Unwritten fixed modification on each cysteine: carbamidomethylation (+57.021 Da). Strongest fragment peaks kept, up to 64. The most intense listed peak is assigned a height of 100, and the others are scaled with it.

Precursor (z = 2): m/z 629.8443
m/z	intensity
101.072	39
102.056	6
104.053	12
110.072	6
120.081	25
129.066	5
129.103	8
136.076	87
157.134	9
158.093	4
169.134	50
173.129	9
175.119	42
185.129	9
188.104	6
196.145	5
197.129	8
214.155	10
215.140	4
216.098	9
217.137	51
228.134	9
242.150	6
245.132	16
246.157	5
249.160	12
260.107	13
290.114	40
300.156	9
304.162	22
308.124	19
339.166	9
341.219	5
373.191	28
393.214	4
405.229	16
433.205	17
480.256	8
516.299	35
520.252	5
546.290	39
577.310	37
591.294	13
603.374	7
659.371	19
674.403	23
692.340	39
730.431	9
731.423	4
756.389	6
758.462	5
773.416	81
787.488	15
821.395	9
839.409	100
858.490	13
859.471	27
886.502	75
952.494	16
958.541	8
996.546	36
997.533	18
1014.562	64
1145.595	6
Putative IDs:
* LMQINIIEER (prob. 0.99)
Modifications: none
Formula: C54H95N15O17S
Calculated mass: 1257.6751 Da
Explained intensity: 43%
Protein: C2 domain-containing protein (Tb07.28B13.500, Q57WH0)
Protein positions: 69-78
Peaks accounted for: imm Q at 101.072, imm E at 102.056, imm M at 104.053, y1-17 at 158.093, y1 at 175.119, a2 at 217.137, b2 at 245.132, y2 at 304.162, int. INI at 341.219, b3 at 373.191, y3 at 433.205, y4 at 546.290, y5 at 659.371, y6-17 at 756.389, y6 at 773.416, y7 at 886.502, y8-18 at 996.546, y8-17 at 997.533, y8 at 1014.562, y9 at 1145.595

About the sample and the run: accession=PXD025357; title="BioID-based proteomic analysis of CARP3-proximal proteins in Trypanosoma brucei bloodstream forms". Sample source (organism): Trypanosoma brucei. Sample details: material: cells; time: bloodstream form. Protein cleavage by trypsin. The instrument in this experiment was Q Exactive. Multiply charged fragments may be listed at their singly charged m/z, since the data were charge-deconvoluted.